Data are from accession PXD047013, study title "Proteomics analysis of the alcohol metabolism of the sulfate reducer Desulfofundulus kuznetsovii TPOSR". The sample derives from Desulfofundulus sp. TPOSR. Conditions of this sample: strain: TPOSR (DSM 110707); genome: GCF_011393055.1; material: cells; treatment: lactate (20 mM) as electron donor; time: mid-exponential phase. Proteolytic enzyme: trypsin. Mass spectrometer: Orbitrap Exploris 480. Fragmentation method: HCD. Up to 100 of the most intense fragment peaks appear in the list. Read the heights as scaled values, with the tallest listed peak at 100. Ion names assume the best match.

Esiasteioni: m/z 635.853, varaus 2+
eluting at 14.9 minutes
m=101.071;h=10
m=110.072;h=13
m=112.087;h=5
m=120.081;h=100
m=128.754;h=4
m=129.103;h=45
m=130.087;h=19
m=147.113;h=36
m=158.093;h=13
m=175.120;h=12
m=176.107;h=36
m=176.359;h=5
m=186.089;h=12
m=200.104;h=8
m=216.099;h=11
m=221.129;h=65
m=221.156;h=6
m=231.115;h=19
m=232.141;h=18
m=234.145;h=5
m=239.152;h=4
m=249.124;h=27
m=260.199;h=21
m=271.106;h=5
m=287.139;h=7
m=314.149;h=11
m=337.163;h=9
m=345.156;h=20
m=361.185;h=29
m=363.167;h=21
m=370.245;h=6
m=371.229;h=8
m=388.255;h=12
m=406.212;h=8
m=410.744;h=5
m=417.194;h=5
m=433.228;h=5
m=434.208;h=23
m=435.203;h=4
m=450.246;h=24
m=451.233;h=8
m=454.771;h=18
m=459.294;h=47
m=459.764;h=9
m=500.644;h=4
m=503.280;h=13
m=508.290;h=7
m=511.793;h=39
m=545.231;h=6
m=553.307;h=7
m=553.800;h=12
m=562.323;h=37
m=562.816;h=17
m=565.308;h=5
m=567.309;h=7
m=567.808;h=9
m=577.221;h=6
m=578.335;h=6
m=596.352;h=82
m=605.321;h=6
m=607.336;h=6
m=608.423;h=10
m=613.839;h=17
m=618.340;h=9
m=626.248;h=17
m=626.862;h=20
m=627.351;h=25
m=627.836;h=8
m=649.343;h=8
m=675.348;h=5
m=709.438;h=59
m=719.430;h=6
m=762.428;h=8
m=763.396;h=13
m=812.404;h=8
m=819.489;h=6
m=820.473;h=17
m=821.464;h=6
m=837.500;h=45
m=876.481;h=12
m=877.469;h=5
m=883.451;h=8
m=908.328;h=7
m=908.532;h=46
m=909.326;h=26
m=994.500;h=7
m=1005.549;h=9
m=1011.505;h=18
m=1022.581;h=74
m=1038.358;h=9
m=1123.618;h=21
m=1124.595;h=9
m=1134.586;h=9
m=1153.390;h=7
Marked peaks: 101.071 is imm Q, 110.072 is imm H, 120.081 is imm F, 129.103 is y1-H2O, 130.087 is y1-NH3, 147.113 is y1, 158.093 is int NA-CO, 186.089 is int NA, 200.104 is int AQ, 216.099 is int TN, 221.129 is a2, 231.115 is b2-H2O, 249.124 is b2, 260.199 is y2, 314.149 is int NAQ, 337.163 is int HAQ, 345.156 is b3-H2O, 363.167 is b3, 370.245 is y3-H2O, 371.229 is y3-NH3, 388.255 is y3, 406.212 is a4, 410.744 is y7-NH3++, 433.228 is b8-H2O++, 434.208 is b4, 450.246 is int AQIH, 454.771 is y8++, 459.294 is y4, 503.280 is y9-NH3++, 511.793 is y9++, 545.231 is b5-NH3, 553.307 is y10-H2O++, 553.800 is b10-H2O++, 562.323 is y10++, 596.352 is y5, 675.348 is b6, 709.438 is y6, 812.404 is b7, 820.473 is y7-NH3, 837.500 is y7, 883.451 is b8, 908.532 is y8, 1005.549 is y9-NH3, 1011.505 is b9, 1022.581 is y9, 1123.618 is y10, 1124.595 is b10
Likeliest peptide: FTNAQIHAQIK
Estimated confidence: confident, 99%
Modifications: none; Formula: C57H91N17O16; Intensity explained: 71%; Backbone bonds with an ion: 10 of 10; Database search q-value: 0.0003; Precursor neutral mass: 1269.691 Da; Cleavage: one end was not made by the enzyme; Residues whose order the peaks leave open: none